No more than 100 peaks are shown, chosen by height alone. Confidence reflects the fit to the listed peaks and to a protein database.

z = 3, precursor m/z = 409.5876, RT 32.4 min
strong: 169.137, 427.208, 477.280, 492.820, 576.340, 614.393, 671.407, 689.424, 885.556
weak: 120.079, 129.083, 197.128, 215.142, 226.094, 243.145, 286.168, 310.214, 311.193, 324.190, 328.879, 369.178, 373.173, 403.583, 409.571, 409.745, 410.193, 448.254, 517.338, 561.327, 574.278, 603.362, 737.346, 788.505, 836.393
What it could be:
1. EIVPVLVSSRK - 0.99
Mods: none | Calculated mass: 1225.7394 Da | Precursor mass error: +1.3 ppm | Neutral mass: 1225.741 Da | Order not fixed by the main ion series: E1-I2, S8-K11
Peak labels: 885.56 is y8 | 689.42 is y6 | 576.34 is y5 | 492.82 is y9 2+ | 671.41 is y6-H2O | 477.28 is y4 | 197.13 is internal-VP | 324.19 is b3-H2O | 403.58 is parent-H2O 3+ | 310.21 is internal-IVP | 788.51 is y7 | 215.14 is a2 | 328.88 is y9 3+

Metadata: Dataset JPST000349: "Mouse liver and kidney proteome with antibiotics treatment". The sample under study is from Mus musculus. Conditions of this sample: material: liver. Digestion enzyme: trypsin. Data were collected on TripleTOF 5600.